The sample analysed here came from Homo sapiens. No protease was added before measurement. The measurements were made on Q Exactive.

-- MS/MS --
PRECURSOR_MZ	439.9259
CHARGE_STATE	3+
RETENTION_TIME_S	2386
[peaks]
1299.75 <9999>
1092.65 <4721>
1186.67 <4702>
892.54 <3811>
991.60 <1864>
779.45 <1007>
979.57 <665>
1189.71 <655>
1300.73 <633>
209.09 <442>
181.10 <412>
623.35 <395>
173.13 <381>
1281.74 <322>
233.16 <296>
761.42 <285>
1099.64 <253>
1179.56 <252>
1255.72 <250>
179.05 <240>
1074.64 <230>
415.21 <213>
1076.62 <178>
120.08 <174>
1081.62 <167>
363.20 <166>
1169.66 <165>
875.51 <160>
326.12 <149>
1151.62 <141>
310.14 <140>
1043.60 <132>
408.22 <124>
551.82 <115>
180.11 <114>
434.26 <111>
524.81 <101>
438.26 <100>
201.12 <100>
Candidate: QPTVLRTFRSL
Probability correct: 0.99
Close rivals: none in contention
Mods: none
Molecular formula: C59H100N18O16
Explained intensity: 55%
Bond coverage: 8 of 10
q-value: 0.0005
Organism: Homo sapiens
Residues the ladder does not order: T7-R9
Peak labels: {"immonium F": 120.08, "y(2)-H2O": 201.12, "b(2)-NH3": 209.09, "b(3)-NH3": 310.14, "b(4)-H2O": 408.22, "y(5)": 623.35, "y(6)": 779.45, "y(7)-NH3": 875.51, "y(7)": 892.54, "y(8)": 991.60, "y(9)-H2O": 1074.64, "b(9)-H2O": 1081.62, "y(9)": 1092.65, "b(9)": 1099.64, "b(10)": 1186.67, "y(10)": 1189.71}